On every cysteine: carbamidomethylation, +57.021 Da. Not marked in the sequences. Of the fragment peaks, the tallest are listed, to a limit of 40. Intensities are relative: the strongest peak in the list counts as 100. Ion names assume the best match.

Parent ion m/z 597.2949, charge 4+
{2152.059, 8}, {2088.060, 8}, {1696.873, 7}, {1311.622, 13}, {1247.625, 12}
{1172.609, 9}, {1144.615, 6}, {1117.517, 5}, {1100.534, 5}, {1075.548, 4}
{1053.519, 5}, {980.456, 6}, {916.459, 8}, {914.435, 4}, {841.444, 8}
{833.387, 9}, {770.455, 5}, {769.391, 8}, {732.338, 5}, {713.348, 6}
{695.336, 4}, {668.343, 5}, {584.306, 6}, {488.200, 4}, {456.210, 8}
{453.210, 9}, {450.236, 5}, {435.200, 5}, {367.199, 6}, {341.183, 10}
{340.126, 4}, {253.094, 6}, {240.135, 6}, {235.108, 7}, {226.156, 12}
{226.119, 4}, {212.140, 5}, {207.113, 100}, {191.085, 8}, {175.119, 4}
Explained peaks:
m/z 207.11: a2
m/z 226.16: internal-PK
m/z 235.11: b2
m/z 341.18: internal-PKD
m/z 367.20: y3
m/z 450.24: y4-CH4SO
m/z 456.21: internal-PKDD
m/z 488.20: internal-DDKE
m/z 584.31: internal-PKDDK
m/z 668.34: y6-CH4SO
m/z 713.35: internal-PKDDKE
m/z 732.34: y6
m/z 769.39: y7-CH4SO
m/z 833.39: y7
m/z 916.46: y8-CH4SO
m/z 980.46: y8
m/z 1053.52: y9-CH4SO
m/z 1075.55: b9
m/z 1117.52: y9
m/z 1247.63: y11-CH4SO
m/z 1311.62: y11
m/z 2088.06: y18-CH4SO
m/z 2152.06: y18
Matches:
1. SFPKDDKEKPPHFTAFM(+15.99)GYK, 90%
Modified residues: oxidation on M17 | Elemental formula: C111H160N26O31S | Theoretical neutral mass: 2385.1464 Da | Backbone bonds with an ion: 7 of 19 | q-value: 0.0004 | Protein match: 60S ribosomal protein L3 (PF3D7_1027800, Q8IJC6) | Taxon: Plasmodium falciparum | Precursor neutral mass: 2385.150 Da

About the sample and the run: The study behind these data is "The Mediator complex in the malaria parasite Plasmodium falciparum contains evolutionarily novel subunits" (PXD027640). The biological material was derived from Plasmodium falciparum 3D7. Sample details: strain: 3D7; genotype: PfMed31 HA-tagged; treatment: bait: PfMed31-HA. Enzyme used for proteolysis: trypsin. Spectrometer: Q Exactive.